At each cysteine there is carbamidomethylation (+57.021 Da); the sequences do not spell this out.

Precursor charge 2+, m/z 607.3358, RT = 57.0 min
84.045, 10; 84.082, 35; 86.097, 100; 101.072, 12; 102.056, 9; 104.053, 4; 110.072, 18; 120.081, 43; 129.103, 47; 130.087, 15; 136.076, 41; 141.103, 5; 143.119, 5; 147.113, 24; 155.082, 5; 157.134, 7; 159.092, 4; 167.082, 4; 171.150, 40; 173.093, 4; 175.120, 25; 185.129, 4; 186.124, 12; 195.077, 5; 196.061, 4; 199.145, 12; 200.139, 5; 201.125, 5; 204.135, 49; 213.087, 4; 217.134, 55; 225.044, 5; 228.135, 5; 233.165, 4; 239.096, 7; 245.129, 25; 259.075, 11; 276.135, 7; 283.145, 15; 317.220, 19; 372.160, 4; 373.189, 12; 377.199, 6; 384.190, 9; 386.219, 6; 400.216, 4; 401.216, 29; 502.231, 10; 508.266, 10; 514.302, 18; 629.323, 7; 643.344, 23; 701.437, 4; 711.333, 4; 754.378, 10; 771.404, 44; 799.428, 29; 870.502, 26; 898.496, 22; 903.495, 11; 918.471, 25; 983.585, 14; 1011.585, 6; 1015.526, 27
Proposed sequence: VVPFQEIPER, probability 99%
Mods: none
Elemental formula: C56H88N14O16
Calculated mass: 1212.6503 Da
Precursor error: +5.6 ppm
Share of listed intensity explained: 44%
Bonds covered: 7 of 9
Neutral mass: 1212.657 Da
Residues the ladder does not order: P8-E9
Annotated peaks:
- 86.097: imm. L/I
- 771.404: y6
- 120.081: imm. F
- 171.150: a2
- 401.216: y3
- 1015.526: y8
- 175.120: y1
- 918.471: y7
- 643.344: y5
- 514.302: y4
- 101.072: imm. Q
- 199.145: b2
- 373.189: internal PFQ
- 502.231: internal PFQE
- 754.378: y6-NH3
- 84.045: imm. E-H2O
- 508.266: y8²⁺
- 102.056: imm. E
- 384.190: y3-NH3
- 377.199: y6-H2O²⁺

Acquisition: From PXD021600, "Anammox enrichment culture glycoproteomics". Organisms in this study: Candidatus Kuenenia stuttgartensis and Candidatus Brocadia sapporoensis. The sample: material: enrichment culture biomass. The enzyme used for digestion was trypsin. Instrument: Q Exactive; fragmentation: HCD.